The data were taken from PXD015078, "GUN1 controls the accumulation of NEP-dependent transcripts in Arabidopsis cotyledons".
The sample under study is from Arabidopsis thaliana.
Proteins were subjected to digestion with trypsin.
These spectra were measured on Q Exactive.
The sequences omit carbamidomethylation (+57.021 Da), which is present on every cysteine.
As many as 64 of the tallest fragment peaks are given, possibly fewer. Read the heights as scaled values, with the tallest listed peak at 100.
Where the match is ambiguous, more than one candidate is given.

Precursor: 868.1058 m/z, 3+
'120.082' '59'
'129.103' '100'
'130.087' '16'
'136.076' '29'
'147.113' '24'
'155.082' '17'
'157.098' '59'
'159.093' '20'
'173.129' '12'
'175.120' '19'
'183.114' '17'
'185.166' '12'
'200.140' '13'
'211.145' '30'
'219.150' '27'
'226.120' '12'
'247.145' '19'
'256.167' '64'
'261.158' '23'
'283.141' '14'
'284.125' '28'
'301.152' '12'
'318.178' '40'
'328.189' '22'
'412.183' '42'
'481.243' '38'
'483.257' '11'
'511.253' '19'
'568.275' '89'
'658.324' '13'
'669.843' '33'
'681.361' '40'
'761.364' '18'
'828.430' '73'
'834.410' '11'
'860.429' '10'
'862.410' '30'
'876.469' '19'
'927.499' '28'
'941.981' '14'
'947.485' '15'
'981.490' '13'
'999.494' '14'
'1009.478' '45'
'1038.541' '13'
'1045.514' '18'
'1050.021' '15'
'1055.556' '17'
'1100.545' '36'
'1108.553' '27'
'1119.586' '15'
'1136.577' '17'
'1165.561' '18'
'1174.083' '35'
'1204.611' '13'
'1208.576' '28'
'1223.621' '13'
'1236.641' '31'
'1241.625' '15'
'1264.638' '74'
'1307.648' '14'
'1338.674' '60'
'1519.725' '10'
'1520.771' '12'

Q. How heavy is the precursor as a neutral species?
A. Mass (neutral) 2601.296 Da, computed as (m/z − 1.00728) × 3.

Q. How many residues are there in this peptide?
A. Residues: 23.

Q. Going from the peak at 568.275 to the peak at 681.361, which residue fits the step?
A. Observed difference: 113.086. Matching residue: leucine or isoleucine (L/I). Residue mass: 113.084.

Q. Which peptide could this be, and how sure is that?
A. GVVFTTDRPYQPGEQVFISYGNK (0.99)

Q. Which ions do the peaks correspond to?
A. F immonium = 120.082; a2 = 129.103; y1-NH3 = 130.087; Y immonium = 136.076; y1 = 147.113; PG internal = 155.082; b2 = 157.098; VF-CO internal = 219.150; QP internal = 226.120; VF internal = 247.145; b3 = 256.167; y2 = 261.158; QPG internal = 283.141; PGE internal = 284.125; y3-NH3 = 301.152; y3 = 318.178; QPGE internal = 412.183; y4 = 481.243; PGEQV internal = 511.253; y5 = 568.275; PGEQVF internal = 658.324; y12²⁺ = 669.843; y6 = 681.361; y7 = 828.430; b8 = 876.469; y8 = 927.499; y16²⁺ = 941.981; y17²⁺ = 999.494; y9-NH3 = 1038.541; y18²⁺ = 1050.021; y9 = 1055.556; y19²⁺ = 1100.545; b10 = 1136.577; y20-NH3²⁺ = 1165.561; y20²⁺ = 1174.083; y21²⁺ = 1223.621; a11 = 1236.641; y11 = 1241.625; b11 = 1264.638; y12 = 1338.674

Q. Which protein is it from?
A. (thale cress) hypothetical protein (At3g07670, A0A384KCR9), residues 285 to 307 (not unique: other genes encoding it, 2).

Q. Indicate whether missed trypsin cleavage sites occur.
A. None.